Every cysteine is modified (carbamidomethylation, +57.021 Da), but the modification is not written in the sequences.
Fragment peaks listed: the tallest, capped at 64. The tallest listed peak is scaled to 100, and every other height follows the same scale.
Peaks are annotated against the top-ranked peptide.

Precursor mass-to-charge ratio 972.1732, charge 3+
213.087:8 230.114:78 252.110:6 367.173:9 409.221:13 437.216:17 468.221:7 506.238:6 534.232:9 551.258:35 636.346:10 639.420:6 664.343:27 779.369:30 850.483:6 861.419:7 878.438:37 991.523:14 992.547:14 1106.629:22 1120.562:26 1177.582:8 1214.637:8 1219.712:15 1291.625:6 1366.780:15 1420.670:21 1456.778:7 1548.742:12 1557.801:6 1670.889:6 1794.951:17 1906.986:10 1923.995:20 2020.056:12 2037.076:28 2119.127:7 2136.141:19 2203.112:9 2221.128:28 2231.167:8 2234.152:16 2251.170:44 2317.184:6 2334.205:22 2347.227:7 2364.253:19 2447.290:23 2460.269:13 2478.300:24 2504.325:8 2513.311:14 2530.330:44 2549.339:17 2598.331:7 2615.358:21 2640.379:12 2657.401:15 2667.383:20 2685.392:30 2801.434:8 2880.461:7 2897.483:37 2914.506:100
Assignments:
| m/z | ion |
|---|---|
| 1106.629 | y10 |
| 1219.712 | y11 |
| 1366.780 | y12 |
| 1794.951 | y16 |
| 1923.995 | y17 |
| 2037.076 | y18 |
| 2136.141 | y19 |
| 2251.170 | y20 |
| 2364.253 | y21 |
| 2478.300 | y22 |
| 2615.358 | y23 |
| 2801.434 | y25 |
| 437.216 | b4 |
| 551.258 | b5 |
| 664.343 | b6 |
| 779.369 | b7 |
| 878.438 | b8 |
| 991.523 | b9 |
| 1120.562 | b10 |
| 1177.582 | b11 |
| 1291.625 | b12 |
| 1420.670 | b13 |
| 1548.742 | b14 |
| 1906.986 | y17-NH3 |
| 2020.056 | y18-NH3 |
| 2119.127 | y19-NH3 |
| 2234.152 | y20-NH3 |
| 2347.227 | y21-NH3 |
| 2460.269 | y22-H2O |
| 2598.331 | y23-NH3 |
| 534.232 | b5-NH3 |
| 861.419 | b8-NH3 |
| 409.221 | a4 |
| 636.346 | a6 |
| 2914.506 | precursor |
| 252.110 | int. HN |
Peptide candidates:
1. LGEHNIN[Deamidated]VLEGNEQFIDAANIIKHPK - 98%
PTMs: deamidation on N7
Chemical formula: C129H204N36O41
Monoisotopic mass: 2913.4985 Da
Matched intensity: 60%
Bonds covered: 15 of 25
Protein: trypsin (Try10, Q792Z1)
Location: 73-98
Taxon: Mus musculus

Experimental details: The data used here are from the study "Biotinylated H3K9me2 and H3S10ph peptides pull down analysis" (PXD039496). The biological source of the sample is Mus musculus. Sample conditions: strain: EGFP-SSC cell line; material: spermatogonial stem cell lysate; time: 48 h differentiation co-culture; extract: biotin-streptavidin peptide pull-down, on-bead digest. Proteins were proteolysed with trypsin. The mass spectrometer used for acquisition was Orbitrap Fusion Lumos. Where isotope peaks gave a fragment's charge, it was converted to its singly charged m/z.